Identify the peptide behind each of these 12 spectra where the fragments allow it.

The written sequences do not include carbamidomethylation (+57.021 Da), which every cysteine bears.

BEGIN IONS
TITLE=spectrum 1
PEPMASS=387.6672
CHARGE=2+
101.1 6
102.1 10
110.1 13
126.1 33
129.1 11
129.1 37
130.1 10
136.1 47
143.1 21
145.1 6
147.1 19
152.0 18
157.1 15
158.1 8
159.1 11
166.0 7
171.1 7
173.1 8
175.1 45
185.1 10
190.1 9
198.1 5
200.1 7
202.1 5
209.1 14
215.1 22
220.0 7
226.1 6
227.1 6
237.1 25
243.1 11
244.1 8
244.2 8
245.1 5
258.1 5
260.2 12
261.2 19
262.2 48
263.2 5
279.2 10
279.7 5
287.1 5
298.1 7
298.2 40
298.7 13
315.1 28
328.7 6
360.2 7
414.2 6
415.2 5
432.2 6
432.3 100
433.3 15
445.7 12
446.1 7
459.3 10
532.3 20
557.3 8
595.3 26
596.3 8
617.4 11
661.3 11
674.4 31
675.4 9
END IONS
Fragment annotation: no assignments
Ranking: not identified

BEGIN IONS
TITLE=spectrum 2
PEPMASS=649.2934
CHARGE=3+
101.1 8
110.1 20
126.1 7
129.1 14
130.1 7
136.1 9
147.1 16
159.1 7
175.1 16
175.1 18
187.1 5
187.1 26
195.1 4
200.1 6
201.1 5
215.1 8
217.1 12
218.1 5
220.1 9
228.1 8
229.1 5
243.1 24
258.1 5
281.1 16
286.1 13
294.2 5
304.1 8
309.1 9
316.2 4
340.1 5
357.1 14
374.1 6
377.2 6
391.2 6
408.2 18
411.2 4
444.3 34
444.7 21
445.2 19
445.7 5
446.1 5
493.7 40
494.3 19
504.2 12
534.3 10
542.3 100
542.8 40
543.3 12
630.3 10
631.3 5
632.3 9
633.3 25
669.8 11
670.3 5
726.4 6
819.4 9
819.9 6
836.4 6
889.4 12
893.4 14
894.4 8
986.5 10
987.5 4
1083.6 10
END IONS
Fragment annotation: no assignments
Ranking: unidentified

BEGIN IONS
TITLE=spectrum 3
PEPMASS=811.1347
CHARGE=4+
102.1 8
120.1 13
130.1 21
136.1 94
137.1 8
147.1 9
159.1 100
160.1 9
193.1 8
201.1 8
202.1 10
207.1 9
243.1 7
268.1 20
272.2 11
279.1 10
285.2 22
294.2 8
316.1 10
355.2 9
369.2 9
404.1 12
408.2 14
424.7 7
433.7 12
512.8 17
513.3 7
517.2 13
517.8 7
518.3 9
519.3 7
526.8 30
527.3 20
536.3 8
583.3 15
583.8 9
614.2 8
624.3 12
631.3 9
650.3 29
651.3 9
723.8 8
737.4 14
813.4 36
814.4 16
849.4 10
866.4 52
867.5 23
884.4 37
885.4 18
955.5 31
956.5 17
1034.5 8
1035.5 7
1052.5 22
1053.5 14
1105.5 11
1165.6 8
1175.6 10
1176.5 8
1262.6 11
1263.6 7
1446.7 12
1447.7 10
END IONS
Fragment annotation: no assignments
Ranking: no peptide assigned

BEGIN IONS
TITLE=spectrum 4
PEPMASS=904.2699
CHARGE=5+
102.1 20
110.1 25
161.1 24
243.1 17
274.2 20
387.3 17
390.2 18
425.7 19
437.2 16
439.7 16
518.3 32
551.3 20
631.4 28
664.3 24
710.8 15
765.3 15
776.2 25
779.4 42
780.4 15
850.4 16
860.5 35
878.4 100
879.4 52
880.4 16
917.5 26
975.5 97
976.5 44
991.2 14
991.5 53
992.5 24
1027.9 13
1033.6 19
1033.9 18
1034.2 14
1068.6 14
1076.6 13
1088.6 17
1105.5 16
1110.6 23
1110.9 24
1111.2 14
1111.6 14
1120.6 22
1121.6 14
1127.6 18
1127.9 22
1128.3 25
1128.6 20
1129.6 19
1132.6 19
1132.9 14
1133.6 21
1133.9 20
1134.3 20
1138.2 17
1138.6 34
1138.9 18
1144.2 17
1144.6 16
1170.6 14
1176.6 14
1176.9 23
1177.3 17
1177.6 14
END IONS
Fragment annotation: no assignments
Ranking: unidentified

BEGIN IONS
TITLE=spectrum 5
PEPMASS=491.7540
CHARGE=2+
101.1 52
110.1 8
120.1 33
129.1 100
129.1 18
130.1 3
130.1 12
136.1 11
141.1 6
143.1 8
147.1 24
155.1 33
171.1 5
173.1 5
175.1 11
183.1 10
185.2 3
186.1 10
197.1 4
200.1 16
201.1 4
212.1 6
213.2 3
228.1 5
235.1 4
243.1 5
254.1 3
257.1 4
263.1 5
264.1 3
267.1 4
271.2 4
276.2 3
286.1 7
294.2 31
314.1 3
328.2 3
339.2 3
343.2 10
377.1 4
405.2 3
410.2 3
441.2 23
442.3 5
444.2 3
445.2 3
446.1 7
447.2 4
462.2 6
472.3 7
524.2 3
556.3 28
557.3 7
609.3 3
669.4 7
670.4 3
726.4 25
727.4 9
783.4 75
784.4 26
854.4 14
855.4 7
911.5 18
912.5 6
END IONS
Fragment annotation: 147.1 y1 +K | 328.2 y2 +T(+79.97) | 441.2 y3 +L | 556.3 y4 +D | 783.4 y6 +VQ | 854.4 y7 +A | 200.1 b2 +KA | 129.1 y1-H2O | 183.1 b2-NH3 | 101.1 a1 | 271.2 a3 | 442.3 y3 isotope | 557.3 y4 isotope | 784.4 y6 isotope | 855.4 y7 isotope
Ranking:
* KAVQDLT(+79.97)K (0.99)
Modified residues: phosphorylation on T7; Intensity explained: 50%; Residues the ladder does not order: V3-Q4

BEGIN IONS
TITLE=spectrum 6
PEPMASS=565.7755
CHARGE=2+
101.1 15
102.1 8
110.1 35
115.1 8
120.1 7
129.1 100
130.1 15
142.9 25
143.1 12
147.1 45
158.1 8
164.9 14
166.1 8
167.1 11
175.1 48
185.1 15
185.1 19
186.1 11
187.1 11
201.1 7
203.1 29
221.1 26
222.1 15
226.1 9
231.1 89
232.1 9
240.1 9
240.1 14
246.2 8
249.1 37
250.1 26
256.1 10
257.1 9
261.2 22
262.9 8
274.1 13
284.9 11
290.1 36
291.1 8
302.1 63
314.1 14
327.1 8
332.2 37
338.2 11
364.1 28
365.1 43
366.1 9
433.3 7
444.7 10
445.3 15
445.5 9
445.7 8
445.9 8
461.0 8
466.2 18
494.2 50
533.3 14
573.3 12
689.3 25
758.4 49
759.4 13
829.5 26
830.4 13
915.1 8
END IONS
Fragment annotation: no assignments
Ranking: unidentified

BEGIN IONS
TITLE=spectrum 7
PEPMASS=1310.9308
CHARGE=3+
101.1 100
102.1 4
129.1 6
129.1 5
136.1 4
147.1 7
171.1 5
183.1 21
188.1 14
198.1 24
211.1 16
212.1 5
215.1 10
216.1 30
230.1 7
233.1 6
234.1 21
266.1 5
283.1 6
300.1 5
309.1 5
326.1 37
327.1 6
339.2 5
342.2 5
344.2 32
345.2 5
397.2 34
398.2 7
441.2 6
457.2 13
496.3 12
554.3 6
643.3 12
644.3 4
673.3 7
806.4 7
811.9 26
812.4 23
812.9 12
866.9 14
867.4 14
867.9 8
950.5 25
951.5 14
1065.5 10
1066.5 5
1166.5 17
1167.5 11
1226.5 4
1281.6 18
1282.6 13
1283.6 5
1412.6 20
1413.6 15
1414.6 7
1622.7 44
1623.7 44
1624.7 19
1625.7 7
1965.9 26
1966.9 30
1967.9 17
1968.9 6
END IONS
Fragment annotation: no assignments
Ranking: unassigned

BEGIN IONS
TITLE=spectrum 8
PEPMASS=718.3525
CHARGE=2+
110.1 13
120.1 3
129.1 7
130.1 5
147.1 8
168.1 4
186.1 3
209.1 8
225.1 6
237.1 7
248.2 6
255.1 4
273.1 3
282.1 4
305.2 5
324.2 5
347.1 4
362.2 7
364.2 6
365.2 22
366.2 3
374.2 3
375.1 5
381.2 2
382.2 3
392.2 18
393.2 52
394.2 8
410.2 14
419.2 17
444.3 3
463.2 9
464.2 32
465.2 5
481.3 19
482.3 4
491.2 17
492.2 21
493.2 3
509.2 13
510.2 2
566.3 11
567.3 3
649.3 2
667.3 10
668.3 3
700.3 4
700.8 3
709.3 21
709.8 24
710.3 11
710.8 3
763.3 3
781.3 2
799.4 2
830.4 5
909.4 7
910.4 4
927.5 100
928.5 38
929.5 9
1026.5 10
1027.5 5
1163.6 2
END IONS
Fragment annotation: 147.1 y1 +K | 248.2 y2 +T | 799.4 y6 | 927.5 y7 +K | 464.2 y7^2 | 1026.5 y8 +V | 410.2 b3 +ES(+79.97)I | 509.2 b4 +V | 129.1 y1-H2O | 781.3 y6-H2O | 392.2 b3-H2O | 393.2 b3-NH3 | 491.2 b4-H2O | 492.2 b4-NH3 | 382.2 a3 | 481.3 a4 | 709.3 parent-H2O^2 | 394.2 b3-NH3 isotope | 493.2 b4-NH3 isotope | 510.2 b4 isotope | 928.5 y7 isotope | 1027.5 y8 isotope
Ranking:
* ES(+79.97)IVKIKET(+79.97)TK (0.90)
* ES(+79.97)IVKIKETT(+79.97)K (0.10)
Positional isomers that this scan does not fully resolve.
Modified residues: phosphorylation on S2 and phosphorylation on T9; Intensity explained: 61%; Residues the ladder does not order: E1-I3, I6-T9

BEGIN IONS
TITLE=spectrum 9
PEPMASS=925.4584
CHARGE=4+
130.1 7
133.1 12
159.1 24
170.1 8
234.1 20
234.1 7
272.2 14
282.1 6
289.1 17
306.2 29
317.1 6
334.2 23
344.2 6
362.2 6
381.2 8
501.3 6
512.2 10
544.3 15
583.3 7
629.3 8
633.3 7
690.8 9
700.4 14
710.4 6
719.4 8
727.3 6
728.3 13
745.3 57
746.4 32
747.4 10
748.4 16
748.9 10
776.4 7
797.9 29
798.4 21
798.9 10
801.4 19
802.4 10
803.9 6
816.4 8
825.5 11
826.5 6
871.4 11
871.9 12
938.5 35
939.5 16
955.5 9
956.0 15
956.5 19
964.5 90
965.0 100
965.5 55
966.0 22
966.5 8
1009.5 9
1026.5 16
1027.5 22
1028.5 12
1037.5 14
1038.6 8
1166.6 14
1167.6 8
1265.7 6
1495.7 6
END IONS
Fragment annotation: no assignments
Ranking: unidentified

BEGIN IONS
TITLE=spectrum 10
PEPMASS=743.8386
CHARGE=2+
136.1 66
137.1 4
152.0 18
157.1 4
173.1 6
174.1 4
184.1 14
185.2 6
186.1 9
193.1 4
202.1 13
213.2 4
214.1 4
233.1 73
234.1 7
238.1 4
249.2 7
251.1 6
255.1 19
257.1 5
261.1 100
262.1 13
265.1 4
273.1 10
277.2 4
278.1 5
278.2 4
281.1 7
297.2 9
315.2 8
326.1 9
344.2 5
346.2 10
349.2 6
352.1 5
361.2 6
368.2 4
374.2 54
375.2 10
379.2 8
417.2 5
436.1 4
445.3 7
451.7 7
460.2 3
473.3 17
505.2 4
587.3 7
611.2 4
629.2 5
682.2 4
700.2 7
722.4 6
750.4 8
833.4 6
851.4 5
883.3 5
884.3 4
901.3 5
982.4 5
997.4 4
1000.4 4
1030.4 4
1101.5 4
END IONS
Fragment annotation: no assignments
Ranking: not identified

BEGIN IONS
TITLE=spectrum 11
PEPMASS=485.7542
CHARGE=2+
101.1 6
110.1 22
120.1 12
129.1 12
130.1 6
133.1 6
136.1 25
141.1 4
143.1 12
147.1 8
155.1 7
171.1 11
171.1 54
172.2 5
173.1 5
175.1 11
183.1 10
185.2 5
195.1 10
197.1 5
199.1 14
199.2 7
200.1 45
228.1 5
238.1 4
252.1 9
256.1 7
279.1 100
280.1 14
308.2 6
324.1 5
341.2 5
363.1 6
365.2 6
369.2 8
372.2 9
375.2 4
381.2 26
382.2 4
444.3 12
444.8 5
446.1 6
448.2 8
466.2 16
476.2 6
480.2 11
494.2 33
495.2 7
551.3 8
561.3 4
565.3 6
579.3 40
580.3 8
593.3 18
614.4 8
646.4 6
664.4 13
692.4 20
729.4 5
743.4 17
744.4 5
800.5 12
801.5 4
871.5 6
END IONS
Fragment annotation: no assignments
Ranking: no reliable match

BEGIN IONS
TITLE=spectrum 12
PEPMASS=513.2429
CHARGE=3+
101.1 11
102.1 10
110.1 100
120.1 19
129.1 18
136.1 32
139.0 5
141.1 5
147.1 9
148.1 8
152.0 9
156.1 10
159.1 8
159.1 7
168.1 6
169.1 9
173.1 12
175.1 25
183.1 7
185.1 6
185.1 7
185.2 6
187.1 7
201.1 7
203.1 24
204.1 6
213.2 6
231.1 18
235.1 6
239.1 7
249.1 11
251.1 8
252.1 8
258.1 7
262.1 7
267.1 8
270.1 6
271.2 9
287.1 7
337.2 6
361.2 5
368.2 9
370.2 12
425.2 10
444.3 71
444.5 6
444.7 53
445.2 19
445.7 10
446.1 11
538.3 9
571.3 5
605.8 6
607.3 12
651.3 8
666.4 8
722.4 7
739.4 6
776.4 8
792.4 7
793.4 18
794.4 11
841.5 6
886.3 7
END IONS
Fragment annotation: no assignments
Ranking: no reliable match

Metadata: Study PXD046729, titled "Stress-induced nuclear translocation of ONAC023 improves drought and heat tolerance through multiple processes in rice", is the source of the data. The sample was taken from Oryza sativa. Seedlings crosslinked with EGS and formaldehyde, proteins extracted and immunoprecipitated with anti-FLAG magnetic beads, eluted, briefly run on SDS-PAGE, in-gel trypsin digestion; LC-MS/MS on Orbitrap Velos Pro. The experiment used LTQ Orbitrap Velos as its mass spectrometer. Low-resolution MS/MS; allow 0.5 m/z on fragment masses.